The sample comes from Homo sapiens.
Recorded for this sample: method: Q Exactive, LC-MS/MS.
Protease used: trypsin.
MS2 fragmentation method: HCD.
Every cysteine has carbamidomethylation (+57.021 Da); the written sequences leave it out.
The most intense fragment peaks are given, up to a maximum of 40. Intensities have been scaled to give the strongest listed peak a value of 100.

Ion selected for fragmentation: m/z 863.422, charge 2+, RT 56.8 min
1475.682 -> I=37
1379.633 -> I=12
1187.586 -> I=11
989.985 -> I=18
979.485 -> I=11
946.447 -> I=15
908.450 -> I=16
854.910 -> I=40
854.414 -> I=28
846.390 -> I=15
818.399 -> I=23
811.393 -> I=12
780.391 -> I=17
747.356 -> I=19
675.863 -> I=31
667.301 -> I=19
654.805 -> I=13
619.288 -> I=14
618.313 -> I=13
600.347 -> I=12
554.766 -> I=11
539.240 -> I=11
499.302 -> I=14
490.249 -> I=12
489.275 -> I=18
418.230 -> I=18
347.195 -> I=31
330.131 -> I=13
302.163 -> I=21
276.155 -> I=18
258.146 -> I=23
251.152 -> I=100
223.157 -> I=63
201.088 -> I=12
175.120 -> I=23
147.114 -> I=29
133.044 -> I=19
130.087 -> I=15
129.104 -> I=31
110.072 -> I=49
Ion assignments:
- 251.152: b2
- 223.157: a2
- 110.072: imm H
- 854.910: precursor-NH3^2+
- 1475.682: y13
- 129.104: y1-H2O
- 347.195: y3
- 147.114: y1
- 854.414: precursor-H2O^2+
- 258.146: y2-H2O
- 818.399: y8
- 133.044: imm C(cam)
- 747.356: y7
- 667.301: b5
- 489.275: y5
- 418.230: y4
- 276.155: y2
- 780.391: b6
- 908.450: b7
- 946.447: y9
- 130.087: y1-NH3
- 619.288: b10^2+
- 654.805: b11^2+
- 618.313: y6
- 330.131: int AEQ(deam)
- 201.088: int AE
- 1379.633: b12
- 490.249: b8^2+
- 554.766: b9^2+
- 539.240: b4
- 1187.586: y11
- 979.485: b8
Peptide candidates:
1. HLCQQLQAEQ(deam)AAAEK, 99%
Matched intensity: 84% | Backbone bonds with an ion: 12 of 14 | Protein: Nuclear mitotic apparatus protein 1 (NUMA1, Q14980) | Species: Homo sapiens | Neutral mass: 1724.829 Da